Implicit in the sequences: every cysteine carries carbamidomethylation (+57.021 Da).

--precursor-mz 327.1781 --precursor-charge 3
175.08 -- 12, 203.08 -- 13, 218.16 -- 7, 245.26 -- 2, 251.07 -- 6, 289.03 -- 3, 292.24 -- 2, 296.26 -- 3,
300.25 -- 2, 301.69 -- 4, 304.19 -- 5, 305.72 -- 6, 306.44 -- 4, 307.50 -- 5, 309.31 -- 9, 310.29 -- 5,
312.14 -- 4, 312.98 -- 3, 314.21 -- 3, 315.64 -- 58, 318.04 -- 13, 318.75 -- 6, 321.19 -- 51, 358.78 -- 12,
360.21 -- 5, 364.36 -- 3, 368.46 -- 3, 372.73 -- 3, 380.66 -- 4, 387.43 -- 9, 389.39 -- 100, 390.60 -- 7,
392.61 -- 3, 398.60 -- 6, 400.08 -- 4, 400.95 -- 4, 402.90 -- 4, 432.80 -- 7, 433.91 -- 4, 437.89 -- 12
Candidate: DSFKGNIAK [0.85]
PTMs: none; Mass error: -1.0 ppm; Explained intensity: 58%; Bond coverage: 3 of 8; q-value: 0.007
Assigned peaks: 175.08: a2 | 203.08: b2 | 218.16: y2 | 315.64: y6++ | 321.19: p-H2O+++ | 389.39: y7++

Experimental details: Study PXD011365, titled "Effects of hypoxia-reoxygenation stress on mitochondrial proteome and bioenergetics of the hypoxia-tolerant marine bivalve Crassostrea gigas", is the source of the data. Derived from Magallana gigas. Experimental condition: material: gill mitochondria; extract: phosphoprotein-enriched mitochondrial proteins. The proteins had been digested by trypsin. Expect fragment mass errors of up to 0.5 m/z.